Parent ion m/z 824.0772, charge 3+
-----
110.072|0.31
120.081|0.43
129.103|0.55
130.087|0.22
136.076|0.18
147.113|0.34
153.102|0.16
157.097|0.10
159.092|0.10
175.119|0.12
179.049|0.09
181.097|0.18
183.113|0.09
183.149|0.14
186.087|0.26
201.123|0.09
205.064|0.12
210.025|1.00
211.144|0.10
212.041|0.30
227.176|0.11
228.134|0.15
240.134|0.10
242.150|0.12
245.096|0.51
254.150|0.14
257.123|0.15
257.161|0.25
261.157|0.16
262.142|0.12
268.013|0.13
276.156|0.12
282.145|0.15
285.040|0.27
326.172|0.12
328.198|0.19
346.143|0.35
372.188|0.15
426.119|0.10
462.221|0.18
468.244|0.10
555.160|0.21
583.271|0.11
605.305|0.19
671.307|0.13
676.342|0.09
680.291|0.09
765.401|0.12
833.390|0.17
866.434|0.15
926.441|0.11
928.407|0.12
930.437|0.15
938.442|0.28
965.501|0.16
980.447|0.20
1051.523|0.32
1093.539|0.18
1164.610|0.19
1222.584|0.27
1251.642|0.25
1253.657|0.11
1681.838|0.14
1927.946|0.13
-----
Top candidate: GAGIALGMFNTDASIIDFAHSSFK
Confidence: 0.90
Mods: none; Precursor mass error: +4.0 ppm; Explained intensity: 29%; Bond coverage: 9 of 23; Order not fixed by the main ion series: G1-G3, I4-A13, D17-F18, S21-F23
Peak identities: imm(H) at 110.072 | imm(F) at 120.081 | y1-H2O at 129.103 | y1-NH3 at 130.087 | y1 at 147.113 | b3 at 186.087 | int AGI at 242.150 | y4 at 468.244 | y5 at 605.305 | y6 at 676.342 | y8 at 938.442 | y9 at 1051.523 | y10 at 1164.610 | y11 at 1251.642

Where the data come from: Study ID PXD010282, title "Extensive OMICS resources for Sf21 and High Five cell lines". The study's record names Spodoptera frugiperda and Trichoplusia ni. Conditions of this sample: strain: Sf21; material: cells; extract: tryptic peptides, high pH reversed-phase prefractionated; method: MaxQuant Andromeda peak list, HCD FTMS. Proteins were digested with trypsin. Charge deconvolution was applied to those fragments whose charge was readable.